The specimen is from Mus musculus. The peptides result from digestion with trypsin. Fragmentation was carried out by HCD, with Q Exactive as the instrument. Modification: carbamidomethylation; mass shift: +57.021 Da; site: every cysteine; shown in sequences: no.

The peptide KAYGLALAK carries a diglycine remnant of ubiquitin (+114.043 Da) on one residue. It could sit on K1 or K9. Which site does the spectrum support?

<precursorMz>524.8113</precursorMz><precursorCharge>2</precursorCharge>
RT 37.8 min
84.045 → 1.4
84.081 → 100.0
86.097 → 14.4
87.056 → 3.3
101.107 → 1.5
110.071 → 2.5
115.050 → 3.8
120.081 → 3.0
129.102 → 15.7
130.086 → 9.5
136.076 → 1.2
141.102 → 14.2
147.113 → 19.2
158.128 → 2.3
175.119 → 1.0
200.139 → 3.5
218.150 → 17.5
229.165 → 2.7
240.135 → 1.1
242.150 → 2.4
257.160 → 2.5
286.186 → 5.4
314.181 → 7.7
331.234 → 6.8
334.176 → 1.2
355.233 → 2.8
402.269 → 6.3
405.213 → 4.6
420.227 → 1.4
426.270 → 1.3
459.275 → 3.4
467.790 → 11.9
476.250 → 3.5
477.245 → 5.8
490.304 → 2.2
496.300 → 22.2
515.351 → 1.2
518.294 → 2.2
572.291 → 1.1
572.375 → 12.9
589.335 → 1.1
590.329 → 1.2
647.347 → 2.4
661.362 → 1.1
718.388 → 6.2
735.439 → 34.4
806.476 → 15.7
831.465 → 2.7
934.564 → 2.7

With the modification on K1 there is a fit to y1 at 147.113, y2 at 218.150 and y7 at 735.439; with it on K9 there is not. K1 bears the modification, and the peptide is K[GG]AYGLALAK.

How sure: 99%
Fragment annotation: 84.081 immonium K-NH3, 735.439 y7, 147.113 y1, 218.150 y2, 806.476 y8, 129.102 y1-H2O, 86.097 immonium L/I, 572.375 y6, 130.086 y1-NH3, 314.181 b2, 331.234 y3, 402.269 y4, 718.388 b6, 477.245 b3, 286.186 a2, 405.213 int. AYGL, 200.139 y2-H2O, 355.233 int. GLAL, 831.465 b7, 647.347 b5, 242.150 int. GLA, 101.107 immonium K, 515.351 y5, 334.176 int. YGL, 136.076 immonium Y